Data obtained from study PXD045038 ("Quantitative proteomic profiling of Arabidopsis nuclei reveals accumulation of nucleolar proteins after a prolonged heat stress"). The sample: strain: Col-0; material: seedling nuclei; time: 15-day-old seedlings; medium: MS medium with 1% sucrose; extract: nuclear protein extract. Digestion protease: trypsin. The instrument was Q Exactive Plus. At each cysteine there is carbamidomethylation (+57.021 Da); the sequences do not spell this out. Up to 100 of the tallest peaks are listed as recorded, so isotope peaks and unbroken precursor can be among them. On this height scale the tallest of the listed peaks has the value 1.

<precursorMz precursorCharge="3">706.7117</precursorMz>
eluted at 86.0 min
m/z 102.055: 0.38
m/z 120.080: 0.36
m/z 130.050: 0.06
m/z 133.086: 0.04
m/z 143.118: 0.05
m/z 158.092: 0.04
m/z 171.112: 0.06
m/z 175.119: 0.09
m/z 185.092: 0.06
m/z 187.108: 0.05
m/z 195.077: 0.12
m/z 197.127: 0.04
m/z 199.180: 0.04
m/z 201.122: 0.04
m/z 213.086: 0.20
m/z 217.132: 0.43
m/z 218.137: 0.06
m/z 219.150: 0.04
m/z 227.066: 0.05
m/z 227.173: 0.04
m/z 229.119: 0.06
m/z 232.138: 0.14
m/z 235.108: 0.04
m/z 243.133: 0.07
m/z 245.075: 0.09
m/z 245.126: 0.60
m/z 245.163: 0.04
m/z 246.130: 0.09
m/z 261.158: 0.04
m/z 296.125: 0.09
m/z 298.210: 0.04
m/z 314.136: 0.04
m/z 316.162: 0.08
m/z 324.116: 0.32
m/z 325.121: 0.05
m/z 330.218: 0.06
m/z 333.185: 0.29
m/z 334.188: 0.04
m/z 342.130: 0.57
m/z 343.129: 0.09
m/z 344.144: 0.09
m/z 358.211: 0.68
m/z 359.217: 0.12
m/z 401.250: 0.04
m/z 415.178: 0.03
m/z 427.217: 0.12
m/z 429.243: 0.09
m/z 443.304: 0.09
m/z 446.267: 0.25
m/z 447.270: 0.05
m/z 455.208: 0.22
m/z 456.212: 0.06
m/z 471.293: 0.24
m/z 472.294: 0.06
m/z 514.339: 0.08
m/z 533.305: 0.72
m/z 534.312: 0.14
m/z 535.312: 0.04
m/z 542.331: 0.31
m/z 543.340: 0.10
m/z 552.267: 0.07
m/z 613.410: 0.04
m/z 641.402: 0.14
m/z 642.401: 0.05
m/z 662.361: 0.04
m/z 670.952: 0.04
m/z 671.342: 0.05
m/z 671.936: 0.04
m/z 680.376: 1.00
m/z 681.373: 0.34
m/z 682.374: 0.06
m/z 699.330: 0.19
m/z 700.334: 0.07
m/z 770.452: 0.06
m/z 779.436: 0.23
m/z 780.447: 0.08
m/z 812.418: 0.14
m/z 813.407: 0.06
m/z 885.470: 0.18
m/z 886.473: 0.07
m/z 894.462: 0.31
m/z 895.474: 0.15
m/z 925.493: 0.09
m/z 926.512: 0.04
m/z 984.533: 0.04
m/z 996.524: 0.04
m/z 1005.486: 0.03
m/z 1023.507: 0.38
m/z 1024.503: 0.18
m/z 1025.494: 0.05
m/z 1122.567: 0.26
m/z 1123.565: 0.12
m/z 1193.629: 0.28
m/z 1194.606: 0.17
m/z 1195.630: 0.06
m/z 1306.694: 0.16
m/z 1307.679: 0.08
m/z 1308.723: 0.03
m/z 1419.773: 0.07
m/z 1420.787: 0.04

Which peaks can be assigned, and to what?
175.119 y1+, 232.138 y2+, 333.185 y3+, 446.267 y4+, 533.305 y5+, 680.376 y6+, 779.436 y7+, 894.462 y8+, 1023.507 y9+, 1122.567 y10+, 1193.629 y11+, 1306.694 y12+, 1419.773 y13+, 213.086 b2+, 342.130 b3+, 455.208 b4+, 552.267 b5+, 699.330 b6+, 812.418 b7+, 925.493 b8+, 996.524 b9+, 158.092 y1-NH3+, 316.162 y3-NH3+, 429.243 y4-NH3+, 662.361 y6-H2O+, 1005.486 y9-H2O+, 195.077 b2-H2O+, 324.116 b3-H2O+, 185.092 a2+, 314.136 a3+, 427.217 a4+, 143.118 AV-CO internal, 171.112 AV internal, 199.180 LL-CO internal, 201.122 SI internal, 217.132 PF-CO internal, 227.066 ED-H2O internal, 227.173 LL internal, 229.119 VE internal, 235.108 FS internal, 243.133 EL internal, 245.075 ED internal, 245.126 PF internal, 261.158 FL internal, 298.210 LLA internal, 344.144 VED internal, 358.211 LPF internal, 415.178 AVED internal, 471.293 LPFL internal, 542.331 PFLLA internal, 641.402 PFLLAV internal, 102.055 imm E, 120.080 imm F, 218.137 PF-CO internal iso1, 246.130 PF internal iso1, 325.121 b3-H2O+ iso1, 334.188 y3+ iso1, 359.217 LPF internal iso1, 447.270 y4+ iso1, 456.212 b4+ iso1, 472.294 LPFL internal iso1, 534.312 y5+ iso1, 535.312 y5+ iso2, 642.401 PFLLAV internal iso1, 681.373 y6+ iso1, 682.374 y6+ iso2, 700.334 b6+ iso1, 1024.503 y9+ iso1, 1123.565 y10+ iso1, 1420.787 y13+ iso1

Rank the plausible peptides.
[-17.0265]-QTELPFLLAVEDVFSITGR 99%

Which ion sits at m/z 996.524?
The peak at m/z 996.524 is assigned to b9+, which represents the first 9 residues (QTELPFLLA), charge 1+.

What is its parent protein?
Elongation factor Tu, chloroplastic (TUFA, P17745), residues 283 to 301 (not unique: other genes encoding it, 2).